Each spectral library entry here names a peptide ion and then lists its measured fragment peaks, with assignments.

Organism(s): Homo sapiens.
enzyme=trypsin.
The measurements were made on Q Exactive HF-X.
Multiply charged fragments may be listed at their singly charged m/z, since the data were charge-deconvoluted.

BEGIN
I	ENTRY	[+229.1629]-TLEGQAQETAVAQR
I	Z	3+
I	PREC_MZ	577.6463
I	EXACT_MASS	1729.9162
mass/charge,Abund,annotation
230.170,999,intact tag
573.345,648,b3
758.426,627,b5
787.442,512,
175.119,498,y1
645.368,437,y6
774.410,398,y7
630.367,380,b4
473.285,380,y4
1155.704,376,
617.336,372,
444.302,341,b2
716.407,336,
376.276,333,
101.071,311,imm Q
136.076,300,
374.215,283,y3
544.320,257,y5
504.252,238,
829.463,237,b6
227.066,225,
647.394,220,
827.411,204,
110.071,190,
730.431,189,a5
331.218,186,b1
330.270,184,
102.055,181,imm E
200.103,164,
657.340,152,
902.470,148,y8
186.087,145,
858.453,142,
158.092,134,y1-NH3
199.071,133,
313.243,131,
523.345,130,
244.093,128,
493.815,126,
355.125,116,
767.416,113,
286.151,107,y2-NH3
744.372,106,
357.188,104,y3-NH3
120.081,103,
143.118,99,
958.626,99,
171.113,97,
584.325,90,
638.370,89,
212.103,89,
960.567,85,
181.061,84,
1243.768,82,
1731.904,82,
1289.603,82,
272.135,81,
470.151,80,
155.082,76,
885.444,76,y8-NH3
726.362,75,
756.399,73,y7-H2O
173.092,68,
248.181,66,
END
Confidence in the match: 99%

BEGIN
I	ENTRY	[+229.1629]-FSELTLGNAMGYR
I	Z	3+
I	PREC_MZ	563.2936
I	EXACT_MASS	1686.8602
mass/charge,Abund,annotation
593.313,999,b3
1125.683,982,
230.170,651,intact tag
768.345,603,y7
1688.943,573,
685.399,502,
706.397,467,b4
328.150,422,
1530.814,419,
807.445,368,b5
789.436,360,b5-H2O
271.129,347,
186.112,304,
175.119,300,y1
1533.822,267,
855.516,232,
526.244,217,y4
565.319,217,a3
425.265,203,
395.204,202,y3
424.764,197,
971.562,195,
464.271,194,b2
377.239,176,b1
136.076,170,imm Y
214.107,166,
597.281,160,y5
1477.913,159,
711.324,156,y6
376.276,153,
947.521,147,
158.092,146,y1-NH3
411.235,143,
751.320,131,y7-NH3
343.254,123,
2093.189,122,
1249.802,120,
187.144,116,
473.763,107,
243.109,106,internal GNA
378.177,103,y3-NH3
742.431,100,
1330.683,99,
913.529,98,
1093.676,95,
429.265,90,
678.402,90,a4
172.072,88,
430.286,88,
874.524,86,
197.128,80,
1379.703,79,
2077.176,78,
970.558,78,
763.415,76,
882.432,76,
1126.163,76,
1373.679,76,
448.317,75,
315.259,74,
527.330,74,
1320.787,70,
667.389,69,
193.097,69,
END
Confidence in the match: 99%

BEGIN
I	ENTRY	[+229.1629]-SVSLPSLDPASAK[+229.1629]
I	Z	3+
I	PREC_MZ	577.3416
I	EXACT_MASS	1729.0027
mass/charge,Abund,annotation
616.387,999,b4
534.345,980,y3
503.303,938,b3
702.435,918,y5
376.275,587,y1
605.382,573,y4
230.170,436,intact tag
447.313,412,y2
413.203,362,internal PSLD
141.102,332,internal PA-CO
588.392,303,a4
169.097,277,internal PA
800.472,271,b6
598.376,265,b4-H2O
1028.583,261,b8
185.092,238,internal PS
416.270,236,b2
782.461,208,b6-H2O
485.292,186,b3-H2O
317.202,165,b1
110.071,153,
684.423,145,y5-H2O
1730.043,143,
167.081,115,internal PS-H2O
157.097,87,internal PS-CO
213.087,84,internal DP
587.371,83,y4-H2O
817.461,81,y6
248.181,81,
698.382,77,
475.308,74,a3
256.129,68,internal PAS
284.124,66,internal DPA
388.275,65,a2
175.119,65,
280.165,64,internal SLP-H2O
570.382,59,
136.076,53,
238.118,47,internal PAS-H2O
772.478,40,a6
298.176,39,internal SLP
120.081,38,
917.467,37,
516.334,36,y3-H2O
116.071,36,
544.307,34,
266.113,32,
102.055,31,
173.149,31,
586.376,31,
473.292,30,
913.558,29,b7
543.333,28,
159.077,28,internal AS
176.160,27,
395.192,27,
229.118,26,internal LD
289.207,26,a1
895.545,25,b7-H2O
398.259,25,b2-H2O
301.207,25,
201.123,24,internal SL
183.113,24,internal SL-H2O
1054.553,24,
END
Confidence in the match: 99%

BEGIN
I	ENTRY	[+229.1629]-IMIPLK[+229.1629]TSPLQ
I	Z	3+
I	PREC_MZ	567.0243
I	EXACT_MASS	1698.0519
mass/charge,Abund,annotation
1132.559,999,
1114.548,330,
1047.506,211,
1029.495,106,
587.379,82,b3
230.170,82,intact tag
147.076,78,y1
474.294,75,b2
1154.773,67,b6
1342.853,60,b8
1314.858,42,a8
183.149,39,
1324.842,37,b8-H2O
343.254,36,b1
1255.822,27,b7
136.076,26,
713.419,25,
110.071,23,
211.144,23,
985.506,22,
248.181,18,
120.081,18,
1524.995,17,
315.259,17,a1
260.160,16,y2
1126.777,15,a6
962.453,14,
376.275,14,
944.442,13,
1003.517,13,
102.055,13,
116.071,12,
284.705,11,
529.318,11,
654.407,10,
733.408,10,
457.297,10,
END
Confidence in the match: 99%